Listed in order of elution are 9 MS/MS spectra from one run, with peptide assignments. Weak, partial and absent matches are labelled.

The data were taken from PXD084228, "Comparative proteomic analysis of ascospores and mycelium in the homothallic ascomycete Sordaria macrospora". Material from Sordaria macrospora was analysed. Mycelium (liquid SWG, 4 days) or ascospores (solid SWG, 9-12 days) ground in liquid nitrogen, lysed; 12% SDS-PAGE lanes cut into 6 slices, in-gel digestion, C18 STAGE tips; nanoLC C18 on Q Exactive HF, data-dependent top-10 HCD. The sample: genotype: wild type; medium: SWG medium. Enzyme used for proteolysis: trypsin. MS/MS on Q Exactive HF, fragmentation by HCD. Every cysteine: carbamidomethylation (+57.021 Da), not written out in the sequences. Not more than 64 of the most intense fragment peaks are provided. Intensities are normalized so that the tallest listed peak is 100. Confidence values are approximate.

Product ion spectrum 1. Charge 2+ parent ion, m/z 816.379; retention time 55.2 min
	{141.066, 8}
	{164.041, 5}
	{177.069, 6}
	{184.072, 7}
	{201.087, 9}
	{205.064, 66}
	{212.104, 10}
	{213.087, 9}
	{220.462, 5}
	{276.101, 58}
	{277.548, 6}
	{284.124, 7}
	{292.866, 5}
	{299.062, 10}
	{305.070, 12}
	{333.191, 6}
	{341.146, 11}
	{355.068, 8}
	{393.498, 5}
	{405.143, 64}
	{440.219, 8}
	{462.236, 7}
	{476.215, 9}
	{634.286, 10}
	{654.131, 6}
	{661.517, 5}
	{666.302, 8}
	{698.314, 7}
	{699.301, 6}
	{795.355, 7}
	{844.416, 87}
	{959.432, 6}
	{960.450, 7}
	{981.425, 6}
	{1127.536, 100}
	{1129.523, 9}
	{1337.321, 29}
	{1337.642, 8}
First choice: no confident match
Measured neutral mass: 1630.743 Da

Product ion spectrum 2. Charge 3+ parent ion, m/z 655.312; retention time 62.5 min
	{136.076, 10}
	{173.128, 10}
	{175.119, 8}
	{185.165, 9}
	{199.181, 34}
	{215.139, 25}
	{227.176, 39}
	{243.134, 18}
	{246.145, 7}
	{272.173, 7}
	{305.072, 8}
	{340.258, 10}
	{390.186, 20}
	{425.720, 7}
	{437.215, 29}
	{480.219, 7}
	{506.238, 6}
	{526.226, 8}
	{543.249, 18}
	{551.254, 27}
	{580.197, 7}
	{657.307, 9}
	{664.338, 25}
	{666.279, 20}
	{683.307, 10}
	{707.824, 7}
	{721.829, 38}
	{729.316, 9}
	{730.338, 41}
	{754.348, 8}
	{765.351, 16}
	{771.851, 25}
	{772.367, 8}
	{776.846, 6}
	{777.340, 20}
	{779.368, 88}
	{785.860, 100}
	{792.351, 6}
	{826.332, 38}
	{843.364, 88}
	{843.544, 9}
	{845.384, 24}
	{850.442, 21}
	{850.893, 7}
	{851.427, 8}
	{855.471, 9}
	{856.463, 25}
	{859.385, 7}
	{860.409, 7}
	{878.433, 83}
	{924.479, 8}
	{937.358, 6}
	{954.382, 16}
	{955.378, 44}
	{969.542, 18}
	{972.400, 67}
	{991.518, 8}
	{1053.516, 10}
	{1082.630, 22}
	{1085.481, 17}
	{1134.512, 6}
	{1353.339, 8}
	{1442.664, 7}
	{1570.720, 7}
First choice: unassigned
Measured neutral mass: 1962.914 Da

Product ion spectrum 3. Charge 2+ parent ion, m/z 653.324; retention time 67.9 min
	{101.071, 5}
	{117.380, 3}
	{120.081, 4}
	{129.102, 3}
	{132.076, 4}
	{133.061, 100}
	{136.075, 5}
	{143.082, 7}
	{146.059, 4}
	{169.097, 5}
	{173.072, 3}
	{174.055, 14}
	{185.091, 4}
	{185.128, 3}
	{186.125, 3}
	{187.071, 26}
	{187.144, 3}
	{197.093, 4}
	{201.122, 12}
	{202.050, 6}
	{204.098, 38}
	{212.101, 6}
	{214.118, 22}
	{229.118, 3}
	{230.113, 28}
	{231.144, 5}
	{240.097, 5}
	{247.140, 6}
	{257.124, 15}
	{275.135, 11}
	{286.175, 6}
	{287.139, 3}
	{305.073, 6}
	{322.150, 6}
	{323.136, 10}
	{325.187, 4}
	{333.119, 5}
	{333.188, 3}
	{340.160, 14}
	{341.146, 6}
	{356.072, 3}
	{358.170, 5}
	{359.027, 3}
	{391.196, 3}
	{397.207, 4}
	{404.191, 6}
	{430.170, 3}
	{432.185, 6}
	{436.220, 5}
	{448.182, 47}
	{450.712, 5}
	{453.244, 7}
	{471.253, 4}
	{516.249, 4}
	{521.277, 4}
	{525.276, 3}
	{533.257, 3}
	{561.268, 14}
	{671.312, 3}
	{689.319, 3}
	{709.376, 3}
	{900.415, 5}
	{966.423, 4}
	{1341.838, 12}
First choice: no confident match
Measured neutral mass: 1304.633 Da

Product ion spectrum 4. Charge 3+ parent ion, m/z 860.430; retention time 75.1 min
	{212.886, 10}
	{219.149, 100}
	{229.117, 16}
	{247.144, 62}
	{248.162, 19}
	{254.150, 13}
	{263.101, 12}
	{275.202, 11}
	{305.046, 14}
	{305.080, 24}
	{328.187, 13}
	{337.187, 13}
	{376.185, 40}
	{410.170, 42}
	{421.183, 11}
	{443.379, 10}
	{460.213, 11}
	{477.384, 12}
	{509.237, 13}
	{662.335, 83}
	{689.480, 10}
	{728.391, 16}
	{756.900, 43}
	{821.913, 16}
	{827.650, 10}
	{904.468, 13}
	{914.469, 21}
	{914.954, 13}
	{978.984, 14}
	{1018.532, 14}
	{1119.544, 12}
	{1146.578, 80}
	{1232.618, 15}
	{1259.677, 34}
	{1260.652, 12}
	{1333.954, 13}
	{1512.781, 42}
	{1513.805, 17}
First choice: no peptide assigned
Measured neutral mass: 2578.268 Da

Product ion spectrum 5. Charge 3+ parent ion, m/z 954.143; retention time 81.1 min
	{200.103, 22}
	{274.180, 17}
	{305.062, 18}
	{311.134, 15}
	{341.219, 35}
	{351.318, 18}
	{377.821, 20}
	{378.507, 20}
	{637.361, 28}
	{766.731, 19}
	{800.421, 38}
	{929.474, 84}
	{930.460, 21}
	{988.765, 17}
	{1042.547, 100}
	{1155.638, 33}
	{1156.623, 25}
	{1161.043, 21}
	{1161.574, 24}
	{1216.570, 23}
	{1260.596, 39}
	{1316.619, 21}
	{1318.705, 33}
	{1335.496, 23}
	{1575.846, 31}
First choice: VLQAQADIDDSEKEYLLEYYSLVR (0.90)
Molecular formula: C128H198N30O44
Explained intensity: 65%
Bonds covered: 9 of 23
Organism: Sordaria macrospora
Measured neutral mass: 2859.407 Da
Assigned peaks: y8 1042.547, y7 929.474, y21^2 1260.596, y6 800.421, b3 341.219, y9 1155.638, y10 1318.705, y12 1575.846, y5 637.361, y20-NH3^2 1216.570, int. QA 200.103, y19^2 1161.043

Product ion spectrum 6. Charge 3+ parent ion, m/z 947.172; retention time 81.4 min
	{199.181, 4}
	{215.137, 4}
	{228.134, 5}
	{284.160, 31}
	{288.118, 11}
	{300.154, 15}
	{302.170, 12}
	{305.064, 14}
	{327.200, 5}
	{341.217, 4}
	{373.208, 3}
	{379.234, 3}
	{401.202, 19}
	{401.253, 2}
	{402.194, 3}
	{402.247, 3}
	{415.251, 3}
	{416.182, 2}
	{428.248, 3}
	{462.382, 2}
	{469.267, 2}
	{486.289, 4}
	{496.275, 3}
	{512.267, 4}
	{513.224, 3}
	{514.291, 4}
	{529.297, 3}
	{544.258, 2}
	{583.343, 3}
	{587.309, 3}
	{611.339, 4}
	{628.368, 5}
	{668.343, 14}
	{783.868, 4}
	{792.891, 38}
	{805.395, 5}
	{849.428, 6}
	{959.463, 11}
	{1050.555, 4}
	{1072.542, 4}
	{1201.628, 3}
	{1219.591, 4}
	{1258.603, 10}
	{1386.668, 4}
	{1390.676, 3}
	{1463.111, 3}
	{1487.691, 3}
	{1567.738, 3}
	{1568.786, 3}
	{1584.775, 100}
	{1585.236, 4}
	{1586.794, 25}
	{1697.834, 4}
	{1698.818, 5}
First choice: STLINVLTGELIPTQGEIYQHENIR at M+1 (0.90)
Molecular formula: C125H204N34O41
Explained intensity: 74%
Bonds covered: 13 of 24
Measured neutral mass: 2838.494 Da (M+1 peak)
Assigned peaks: y13 1584.775, y13^2 792.891, b3-H2O 284.160, int. LTGE 401.202, int. GEL 300.154, y5 668.343, b3 302.170, y7 959.463, int. TGE 288.118, y10 1258.603, y14^2 849.428, b6 628.368, int. INV 327.200, int. IN 228.134, y14 1697.834, int. LIN 341.217, b6-NH3 611.339, b5-NH3 512.267, int. TL 215.137, y8 1072.542, y13-H2O^2 783.868, y11 1386.668, y12 1487.691, y13-NH3 1567.738, int. PTQGE 513.224, int. NVLT 428.248, b4 415.251, b5 529.297, y3 402.247

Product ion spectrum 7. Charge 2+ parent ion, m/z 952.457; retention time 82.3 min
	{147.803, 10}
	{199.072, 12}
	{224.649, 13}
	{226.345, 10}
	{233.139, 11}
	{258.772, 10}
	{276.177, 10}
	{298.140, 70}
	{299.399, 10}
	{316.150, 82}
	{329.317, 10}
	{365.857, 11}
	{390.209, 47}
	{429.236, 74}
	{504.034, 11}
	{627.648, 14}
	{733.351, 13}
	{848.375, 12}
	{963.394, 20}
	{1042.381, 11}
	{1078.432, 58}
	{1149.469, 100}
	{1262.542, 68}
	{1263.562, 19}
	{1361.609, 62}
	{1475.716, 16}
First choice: VSELQMPRAYFYPM(ox)R (0.20) / VSELQM(ox)PRAYFYPMR (0.15)
Same sequence; the site is what is uncertain.
Measured neutral mass: 1902.899 Da
Assigned peaks (best match): b3 316.150, b4 429.236, b3-H2O 298.140, y11 1475.716

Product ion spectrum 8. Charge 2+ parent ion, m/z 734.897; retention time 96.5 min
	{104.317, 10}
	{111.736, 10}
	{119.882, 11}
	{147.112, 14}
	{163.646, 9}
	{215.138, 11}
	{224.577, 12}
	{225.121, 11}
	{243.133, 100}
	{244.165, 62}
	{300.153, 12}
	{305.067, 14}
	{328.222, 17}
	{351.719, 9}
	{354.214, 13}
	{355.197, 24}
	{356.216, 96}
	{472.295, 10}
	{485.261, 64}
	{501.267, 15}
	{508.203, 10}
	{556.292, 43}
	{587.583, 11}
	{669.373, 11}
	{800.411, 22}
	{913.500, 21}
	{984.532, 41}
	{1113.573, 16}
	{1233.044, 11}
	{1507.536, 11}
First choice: no peptide assigned
Measured neutral mass: 1467.779 Da

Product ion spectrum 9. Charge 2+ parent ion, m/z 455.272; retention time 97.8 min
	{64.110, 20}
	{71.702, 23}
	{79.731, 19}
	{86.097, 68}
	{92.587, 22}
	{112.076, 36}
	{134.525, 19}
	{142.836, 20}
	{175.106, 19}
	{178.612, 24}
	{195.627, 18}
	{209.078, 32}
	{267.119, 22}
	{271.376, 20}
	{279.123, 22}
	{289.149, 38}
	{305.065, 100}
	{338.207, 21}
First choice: unidentified
Measured neutral mass: 908.529 Da